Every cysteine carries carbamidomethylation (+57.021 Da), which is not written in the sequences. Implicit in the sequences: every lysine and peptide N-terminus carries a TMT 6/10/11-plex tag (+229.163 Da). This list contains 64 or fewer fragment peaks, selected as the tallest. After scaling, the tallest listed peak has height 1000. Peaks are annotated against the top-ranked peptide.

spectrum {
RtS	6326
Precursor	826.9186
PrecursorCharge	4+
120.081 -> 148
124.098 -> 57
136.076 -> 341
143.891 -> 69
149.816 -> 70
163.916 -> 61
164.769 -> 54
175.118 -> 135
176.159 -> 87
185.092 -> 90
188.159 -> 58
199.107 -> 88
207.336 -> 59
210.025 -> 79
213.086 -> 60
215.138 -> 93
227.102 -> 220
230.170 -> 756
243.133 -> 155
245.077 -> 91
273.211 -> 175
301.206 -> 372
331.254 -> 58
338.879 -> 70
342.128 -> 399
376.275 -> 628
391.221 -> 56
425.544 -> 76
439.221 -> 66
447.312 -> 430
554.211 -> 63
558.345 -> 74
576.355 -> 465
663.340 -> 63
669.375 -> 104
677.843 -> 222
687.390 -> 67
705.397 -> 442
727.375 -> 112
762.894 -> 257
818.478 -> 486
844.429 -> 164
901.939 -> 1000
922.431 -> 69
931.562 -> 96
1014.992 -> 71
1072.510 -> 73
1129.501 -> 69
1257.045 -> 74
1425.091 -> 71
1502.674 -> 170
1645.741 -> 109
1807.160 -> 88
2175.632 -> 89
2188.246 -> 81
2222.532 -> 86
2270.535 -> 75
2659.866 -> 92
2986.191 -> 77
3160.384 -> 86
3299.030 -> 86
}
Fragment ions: 136.076 -> imm Y; 185.092 -> internal DP-CO; 199.107 -> internal PE-CO; 213.086 -> internal DP; 215.138 -> internal TI; 227.102 -> internal PE; 230.170 -> cleaved tag; 243.133 -> internal LE; 245.077 -> internal ED; 273.211 -> a1; 301.206 -> b1; 342.128 -> internal DPE; 376.275 -> y1; 447.312 -> y2; 558.345 -> y3-H2O; 576.355 -> y3; 669.375 -> b5; 677.843 -> b11^2; 687.390 -> y4-H2O; 705.397 -> y4; 727.375 -> b12^2; 762.894 -> b13^2; 818.478 -> y5; 844.429 -> b14^2; 901.939 -> b15^2; 931.562 -> y6; 1014.992 -> b17^2; 1072.510 -> b18^2
Candidate sequences: {"APEAAAAEREEVAYDPEDETILEEAK": "99%"}
Modifications: only the fixed ones | Calculated monoisotopic mass: 3303.6400 Da | Mass error: +1.6 ppm | Explained intensity: 74% | Backbone bonds with an ion: 15 of 25 | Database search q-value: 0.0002 | From protein: Death-inducer obliterator 1 (DIDO1, Q9BTC0) | Neutral mass: 3303.645 Da

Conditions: Source organism: Homo sapiens. Conditions of this sample: strain: KKU-213; material: biliary tract cancer cells; extract: whole proteome. The protease used was trypsin. Mass spectrometer: Q Exactive.